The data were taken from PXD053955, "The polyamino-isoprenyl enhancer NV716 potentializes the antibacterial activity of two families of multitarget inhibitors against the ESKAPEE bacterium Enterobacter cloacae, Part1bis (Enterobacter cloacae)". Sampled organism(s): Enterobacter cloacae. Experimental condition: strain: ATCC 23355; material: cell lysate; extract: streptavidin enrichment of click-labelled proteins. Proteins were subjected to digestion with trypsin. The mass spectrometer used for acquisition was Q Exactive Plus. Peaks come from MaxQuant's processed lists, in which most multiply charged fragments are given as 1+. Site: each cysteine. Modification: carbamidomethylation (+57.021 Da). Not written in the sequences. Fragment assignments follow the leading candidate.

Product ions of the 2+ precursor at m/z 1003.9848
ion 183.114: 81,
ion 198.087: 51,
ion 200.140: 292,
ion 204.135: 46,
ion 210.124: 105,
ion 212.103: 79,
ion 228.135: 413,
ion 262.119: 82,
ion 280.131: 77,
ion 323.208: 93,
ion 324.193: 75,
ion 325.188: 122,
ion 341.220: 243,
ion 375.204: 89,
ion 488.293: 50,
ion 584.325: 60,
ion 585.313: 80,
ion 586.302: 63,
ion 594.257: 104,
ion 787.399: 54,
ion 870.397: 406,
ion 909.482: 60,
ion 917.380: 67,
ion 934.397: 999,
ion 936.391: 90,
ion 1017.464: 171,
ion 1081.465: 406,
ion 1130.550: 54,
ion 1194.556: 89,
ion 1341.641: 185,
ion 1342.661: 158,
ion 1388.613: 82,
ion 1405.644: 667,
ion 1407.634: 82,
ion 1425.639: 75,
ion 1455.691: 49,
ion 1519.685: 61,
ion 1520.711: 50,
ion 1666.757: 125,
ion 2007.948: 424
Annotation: 200.140 -> a2 | 204.135 -> y2 | 210.124 -> b2-H2O | 212.103 -> NP internal | 228.135 -> b2 | 262.119 -> FN internal | 323.208 -> b3-H2O | 324.193 -> b3-NH3 | 325.188 -> PNL internal | 341.220 -> b3 | 375.204 -> IFN internal | 488.293 -> b4 | 584.325 -> b5-H2O | 594.257 -> y5 | 870.397 -> y8-CH4SO | 909.482 -> b8-NH3 | 934.397 -> y8 | 1017.464 -> y9-CH4SO | 1081.465 -> y9 | 1130.550 -> y10-CH4SO | 1194.556 -> y10 | 1341.641 -> y12-CH4SO | 1388.613 -> y12-NH3 | 1405.644 -> y12 | 1455.691 -> y13-CH4SO | 1519.685 -> y13 | 1666.757 -> y14
Proposed peptide: QVIFNPNLFPNENM(+15.99)EGK [99%]
Formula: C89H135N23O28S
Matched intensity: 79%
Bonds covered: 9 of 16
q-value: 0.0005
Observed mass: 2005.955 Da